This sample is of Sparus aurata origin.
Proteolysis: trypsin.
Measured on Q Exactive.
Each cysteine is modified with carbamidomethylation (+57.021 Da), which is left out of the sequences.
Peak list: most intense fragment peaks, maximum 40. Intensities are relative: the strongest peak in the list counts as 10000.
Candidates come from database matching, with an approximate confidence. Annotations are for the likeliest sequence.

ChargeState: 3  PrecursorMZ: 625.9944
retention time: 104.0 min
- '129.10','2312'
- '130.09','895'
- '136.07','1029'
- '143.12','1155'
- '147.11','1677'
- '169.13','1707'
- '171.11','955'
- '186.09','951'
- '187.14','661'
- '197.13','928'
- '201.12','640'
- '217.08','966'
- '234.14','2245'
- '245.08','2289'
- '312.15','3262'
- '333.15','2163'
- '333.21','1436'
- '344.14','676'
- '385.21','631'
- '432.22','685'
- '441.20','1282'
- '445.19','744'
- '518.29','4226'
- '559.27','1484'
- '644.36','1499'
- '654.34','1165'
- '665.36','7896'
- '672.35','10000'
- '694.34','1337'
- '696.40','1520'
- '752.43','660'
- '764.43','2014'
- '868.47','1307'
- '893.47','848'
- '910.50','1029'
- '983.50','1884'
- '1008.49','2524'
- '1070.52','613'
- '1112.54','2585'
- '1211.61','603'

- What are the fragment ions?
  129.10 y1-H2O, 130.09 y1-NH3, 147.11 y1, 169.13 internal-PV-CO, 186.09 internal-GQ, 197.13 internal-PV, 217.08 internal-SE, 234.14 y2, 245.08 internal-DE, 312.15 internal-PVD, 333.15 internal-FGQ, 333.21 y3, 344.14 internal-VDE, 385.21 b7++, 432.22 internal-VFGQ, 441.20 internal-PVDE, 445.19 internal-DSEL, 518.29 y5, 559.27 b5, 644.36 a6, 654.34 b6-H2O, 665.36 y6, 672.35 b6, 764.43 y7, 868.47 b8, 893.47 y8, 983.50 b9, 1008.49 y9, 1112.54 b10, 1211.61 b11

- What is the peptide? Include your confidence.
  KVDSELPVDEVFGQVSK (confidence 99%)